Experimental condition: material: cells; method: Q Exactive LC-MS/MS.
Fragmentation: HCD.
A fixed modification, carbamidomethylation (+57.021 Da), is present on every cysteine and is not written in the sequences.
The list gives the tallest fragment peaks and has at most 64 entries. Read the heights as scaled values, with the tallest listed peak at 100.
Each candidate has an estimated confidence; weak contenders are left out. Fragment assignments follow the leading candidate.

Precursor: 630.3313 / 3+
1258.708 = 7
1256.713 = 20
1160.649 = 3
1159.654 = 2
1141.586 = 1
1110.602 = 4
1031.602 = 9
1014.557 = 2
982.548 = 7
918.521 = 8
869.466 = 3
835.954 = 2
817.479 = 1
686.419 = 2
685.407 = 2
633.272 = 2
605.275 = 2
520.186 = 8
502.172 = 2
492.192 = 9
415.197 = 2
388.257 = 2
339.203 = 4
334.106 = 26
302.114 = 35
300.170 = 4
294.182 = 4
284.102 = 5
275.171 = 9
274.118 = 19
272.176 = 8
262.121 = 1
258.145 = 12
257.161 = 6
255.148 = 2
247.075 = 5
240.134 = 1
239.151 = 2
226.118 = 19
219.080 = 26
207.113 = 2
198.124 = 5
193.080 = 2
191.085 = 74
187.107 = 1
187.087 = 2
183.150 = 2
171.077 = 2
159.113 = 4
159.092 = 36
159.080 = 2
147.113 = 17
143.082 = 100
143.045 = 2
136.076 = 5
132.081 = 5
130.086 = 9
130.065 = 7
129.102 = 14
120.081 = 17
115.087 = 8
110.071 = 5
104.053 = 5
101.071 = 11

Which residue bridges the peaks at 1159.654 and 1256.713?
The gap comes to 97.059. The residue that fits is proline (P), residue mass 97.053.

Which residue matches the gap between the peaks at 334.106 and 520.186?
A difference of 186.080 is observed; it matches tryptophan (W), residue mass 186.079.

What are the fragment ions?
| m/z | ion |
|---|---|
| 101.07 | Imm-Q |
| 104.05 | Imm-M |
| 115.09 | int. AA-CO |
| 129.10 | y1-H2O |
| 130.09 | y1-NH3 |
| 143.08 | int. AA |
| 147.11 | y1 |
| 159.09 | Imm-W |
| 191.09 | a2 |
| 198.12 | int. PQ-CO |
| 219.08 | b2 |
| 226.12 | int. PQ |
| 247.08 | int. MD |
| 257.16 | y2-H2O |
| 258.15 | y2-NH3 |
| 272.18 | int. WL-CO |
| 274.12 | int. DW-CO |
| 275.17 | y2 |
| 300.17 | int. WL |
| 302.11 | int. DW |
| 334.11 | b3 |
| 339.20 | int. LPQ |
| 388.26 | y3 |
| 415.20 | int. DWL |
| 492.19 | a4 |
| 502.17 | b4-H2O |
| 520.19 | b4 |
| 605.28 | a5 |
| 633.27 | b5 |
| 685.41 | y12^2 |
| 817.48 | y7 |
| 835.95 | y14^2 |
| 918.52 | y8 |
| 1031.60 | y9 |
| 1159.65 | y10 |
| 1256.71 | y11 |

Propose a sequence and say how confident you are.
SMDWLPQLTMRAAIQK, 0.99

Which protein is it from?
Forkhead box protein J3 (FOXJ3, Q9UPW0), residues 26 to 41.

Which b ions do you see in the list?
b2, b3, b4 and b5.

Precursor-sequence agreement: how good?
From the calculated m/z, 630.3306, an error of +1.1 ppm follows.